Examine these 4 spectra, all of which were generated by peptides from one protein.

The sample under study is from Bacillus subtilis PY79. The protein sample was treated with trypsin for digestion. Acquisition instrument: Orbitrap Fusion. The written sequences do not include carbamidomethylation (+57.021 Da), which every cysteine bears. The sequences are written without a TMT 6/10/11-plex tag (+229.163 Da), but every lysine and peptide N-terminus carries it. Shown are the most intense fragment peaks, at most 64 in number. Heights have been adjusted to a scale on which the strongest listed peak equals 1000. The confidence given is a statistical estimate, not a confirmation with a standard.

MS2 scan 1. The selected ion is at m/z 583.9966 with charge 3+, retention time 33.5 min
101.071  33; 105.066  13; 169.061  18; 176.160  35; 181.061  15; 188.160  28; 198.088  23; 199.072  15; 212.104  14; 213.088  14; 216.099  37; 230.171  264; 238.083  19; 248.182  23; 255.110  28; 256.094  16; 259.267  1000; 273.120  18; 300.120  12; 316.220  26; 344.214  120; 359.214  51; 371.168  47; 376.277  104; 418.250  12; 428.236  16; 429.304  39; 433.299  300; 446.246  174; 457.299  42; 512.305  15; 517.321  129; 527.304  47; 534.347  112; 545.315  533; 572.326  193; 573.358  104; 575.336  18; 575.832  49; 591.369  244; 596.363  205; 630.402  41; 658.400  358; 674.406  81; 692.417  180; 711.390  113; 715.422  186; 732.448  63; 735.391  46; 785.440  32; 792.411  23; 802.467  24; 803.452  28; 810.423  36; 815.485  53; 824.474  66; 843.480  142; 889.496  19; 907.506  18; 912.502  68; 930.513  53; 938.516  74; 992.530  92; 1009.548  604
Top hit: ESVIGQSQTGTGK
Est. probability: 99%
Close rivals: none
Peak annotations: 376.277 (y1), 433.299 (y2), 534.347 (y3), 591.369 (y4), 692.417 (y5), 907.506 (y7), 359.214 (b1), 446.246 (b2), 545.315 (b3), 658.400 (b4), 715.422 (b5), 843.480 (b6), 930.513 (b7), 573.358 (y4-H2O), 674.406 (y5-H2O), 802.467 (y6-H2O), 803.452 (y6-NH3), 889.496 (y7-H2O), 428.236 (b2-H2O), 527.304 (b3-H2O), 912.502 (b7-H2O), 418.250 (a2), 517.321 (a3), 630.402 (a4), 815.485 (a6), 198.088 (internal QS-H2O), 216.099 (internal QS), 255.110 (internal GQS-H2O), 273.120 (internal GQS), 101.071 (imm(Q)), 230.171 (tag ion)

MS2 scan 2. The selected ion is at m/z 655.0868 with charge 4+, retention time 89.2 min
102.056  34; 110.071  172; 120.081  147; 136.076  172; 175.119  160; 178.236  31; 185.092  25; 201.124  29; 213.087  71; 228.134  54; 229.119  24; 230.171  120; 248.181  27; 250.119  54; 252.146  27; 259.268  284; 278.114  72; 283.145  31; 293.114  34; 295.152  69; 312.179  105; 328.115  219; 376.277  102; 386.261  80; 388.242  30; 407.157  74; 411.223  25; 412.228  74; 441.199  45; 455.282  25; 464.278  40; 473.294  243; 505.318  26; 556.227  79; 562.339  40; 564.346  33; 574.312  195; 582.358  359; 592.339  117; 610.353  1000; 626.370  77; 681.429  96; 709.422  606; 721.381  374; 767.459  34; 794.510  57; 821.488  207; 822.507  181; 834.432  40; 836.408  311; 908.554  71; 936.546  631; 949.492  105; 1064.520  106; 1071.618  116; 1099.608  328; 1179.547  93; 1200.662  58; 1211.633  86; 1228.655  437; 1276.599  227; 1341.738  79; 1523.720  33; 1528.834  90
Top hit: GVSHVINYELPDDLDFYVHR
Est. probability: 99%
Close rivals: none
Peak annotations: 175.119 (y1), 312.179 (y2), 574.312 (y4), 721.381 (y5), 836.408 (y6), 949.492 (y7), 1064.520 (y8), 1179.547 (y9), 1276.599 (y10), 386.261 (b2), 473.294 (b3), 610.353 (b4), 709.422 (b5), 822.507 (b6), 936.546 (b7), 1099.608 (b8), 1228.655 (b9), 1341.738 (b10), 295.152 (y2-NH3), 455.282 (b3-H2O), 592.339 (b4-H2O), 1211.633 (b9-NH3), 582.358 (a4), 681.429 (a5), 794.510 (a6), 908.554 (a7), 1071.618 (a8), 1200.662 (a9), 185.092 (internal PD-CO), 201.124 (internal DL-CO), 213.087 (internal PD), 228.134 (internal IN), 229.119 (internal DL), 250.119 (internal NY-CO), 278.114 (internal NY), 293.114 (internal YE), 328.115 (internal PDD), 407.157 (internal NYE), 441.199 (internal LPDD), 556.227 (internal PDDLD), 102.056 (imm(E)), 110.071 (imm(H)), 120.081 (imm(F)), 136.076 (imm(Y)), 230.171 (tag ion)

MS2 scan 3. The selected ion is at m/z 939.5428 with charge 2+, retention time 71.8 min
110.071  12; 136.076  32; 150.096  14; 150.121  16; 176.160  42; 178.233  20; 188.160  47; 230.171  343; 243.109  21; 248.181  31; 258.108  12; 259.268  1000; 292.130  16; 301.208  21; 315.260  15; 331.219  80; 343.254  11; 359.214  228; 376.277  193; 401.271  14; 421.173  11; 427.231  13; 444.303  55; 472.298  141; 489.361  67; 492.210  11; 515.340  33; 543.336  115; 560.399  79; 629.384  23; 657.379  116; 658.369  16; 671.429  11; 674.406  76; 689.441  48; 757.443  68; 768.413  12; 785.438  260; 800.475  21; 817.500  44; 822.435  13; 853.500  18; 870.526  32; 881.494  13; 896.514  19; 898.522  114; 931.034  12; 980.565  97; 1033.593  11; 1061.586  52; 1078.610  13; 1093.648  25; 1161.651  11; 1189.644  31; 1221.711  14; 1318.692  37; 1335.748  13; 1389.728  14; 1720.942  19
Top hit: ELANQIYQEALK
Est. probability: 99%
Close rivals: none
Peak annotations: 376.277 (y1), 489.361 (y2), 560.399 (y3), 689.441 (y4), 817.500 (y5), 980.565 (y6), 1093.648 (y7), 1221.711 (y8), 1335.748 (y9), 359.214 (b1), 472.298 (b2), 543.336 (b3), 657.379 (b4), 785.438 (b5), 898.522 (b6), 1061.586 (b7), 1189.644 (b8), 1318.692 (b9), 1389.728 (b10), 671.429 (y4-H2O), 800.475 (y5-NH3), 768.413 (b5-NH3), 881.494 (b6-NH3), 331.219 (a1), 444.303 (a2), 515.340 (a3), 629.384 (a4), 757.443 (a5), 870.526 (a6), 1033.593 (a7), 1161.651 (a8), 931.034 (p-NH3 2+), 243.109 (internal NQ), 258.108 (internal QE), 292.130 (internal YQ), 421.173 (internal YQE), 427.231 (internal LANQ), 492.210 (internal YQEA), 136.076 (imm(Y)), 230.171 (tag ion)

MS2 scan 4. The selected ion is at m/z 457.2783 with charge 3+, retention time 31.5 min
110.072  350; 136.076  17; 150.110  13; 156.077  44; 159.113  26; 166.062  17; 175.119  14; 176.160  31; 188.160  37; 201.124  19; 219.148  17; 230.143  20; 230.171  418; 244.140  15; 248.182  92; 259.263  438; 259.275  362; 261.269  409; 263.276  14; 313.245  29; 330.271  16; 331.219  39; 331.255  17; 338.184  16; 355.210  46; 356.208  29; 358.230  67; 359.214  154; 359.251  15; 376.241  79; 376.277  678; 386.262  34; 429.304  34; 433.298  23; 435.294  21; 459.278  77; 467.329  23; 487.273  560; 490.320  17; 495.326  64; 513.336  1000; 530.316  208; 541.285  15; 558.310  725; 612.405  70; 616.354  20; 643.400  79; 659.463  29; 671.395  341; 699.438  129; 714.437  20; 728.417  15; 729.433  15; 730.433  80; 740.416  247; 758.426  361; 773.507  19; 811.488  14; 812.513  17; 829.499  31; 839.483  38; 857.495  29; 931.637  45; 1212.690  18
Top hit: EQALSVHK
Est. probability: 99%
Close rivals: none
Peak annotations: 376.277 (y1), 513.336 (y2), 612.405 (y3), 699.438 (y4), 359.214 (b1), 487.273 (b2), 558.310 (b3), 671.395 (b4), 758.426 (b5), 857.495 (b6), 359.251 (y1-NH3), 495.326 (y2-H2O), 541.285 (b3-NH3), 740.416 (b5-H2O), 839.483 (b6-H2O), 331.219 (a1), 459.278 (a2), 530.316 (a3), 643.400 (a4), 730.433 (a5), 829.499 (a6), 201.124 (internal LS), 110.072 (imm(H)), 230.171 (tag ion)

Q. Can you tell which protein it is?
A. DEAD-box ATP-dependent RNA helicase CshB (cshB, P54475).

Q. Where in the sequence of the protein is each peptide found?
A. ESVIGQSQTGTGK (42-54), ELANQIYQEALK (83-94), EQALSVHK (142-149), GVSHVINYELPDDLDFYVHR (313-332).

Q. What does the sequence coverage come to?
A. A total of 53 of 438 residues (12%).